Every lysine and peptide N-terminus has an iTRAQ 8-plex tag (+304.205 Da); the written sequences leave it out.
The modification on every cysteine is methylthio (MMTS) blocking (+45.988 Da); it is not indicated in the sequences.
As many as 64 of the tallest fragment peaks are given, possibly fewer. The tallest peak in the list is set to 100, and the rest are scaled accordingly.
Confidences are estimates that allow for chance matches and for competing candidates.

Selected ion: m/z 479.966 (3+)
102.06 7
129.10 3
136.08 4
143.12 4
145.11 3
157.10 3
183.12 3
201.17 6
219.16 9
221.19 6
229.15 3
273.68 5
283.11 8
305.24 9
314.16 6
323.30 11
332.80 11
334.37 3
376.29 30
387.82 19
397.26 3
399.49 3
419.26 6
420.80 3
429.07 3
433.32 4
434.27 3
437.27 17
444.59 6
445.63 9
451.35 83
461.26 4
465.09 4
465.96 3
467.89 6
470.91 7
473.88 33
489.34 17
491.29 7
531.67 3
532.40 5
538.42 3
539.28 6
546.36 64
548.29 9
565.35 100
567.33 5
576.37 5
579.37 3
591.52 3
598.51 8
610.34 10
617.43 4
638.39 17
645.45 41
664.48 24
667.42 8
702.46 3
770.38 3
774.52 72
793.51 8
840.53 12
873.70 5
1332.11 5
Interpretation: AIGVEVNK
Match confidence: near certain, 99%
Alternatives: none in contention
Modified residues: only the fixed ones; Formula: C50[13C]14H112N16[15N]2O18; Monoisotopic mass: 1436.8812 Da; Bonds covered: 7 of 7; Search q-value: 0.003; Stretches of unproven order: none
Labelled peaks:
565.35 y2
451.35 y1
774.52 b5
546.36 b3
645.45 b4
473.88 precursor-18^3+
376.29 b1
664.48 y3
387.82 b5^2+
437.27 b6^2+
489.34 b2
332.80 y3^2+
323.30 b4^2+
548.29 y2-17
793.51 y4
873.70 b6
433.32 y1-18
397.26 y4^2+

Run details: The sample material stems from Vitis vinifera. Sample conditions: strain: 41B embryogenic cell line; material: nuclei of embryogenic suspension cells; medium: half-strength MS medium with glycerol, maltose and naphthoxyacetic acid; extract: NaCl fraction (nucleosolic proteins); itraq mix: wild type (4 channels) and VvMSA-RNAi (4 channels). The peptides result from digestion with trypsin. Recorded on LTQ Orbitrap Velos. The fragment scans are low resolution (about ±0.5 m/z).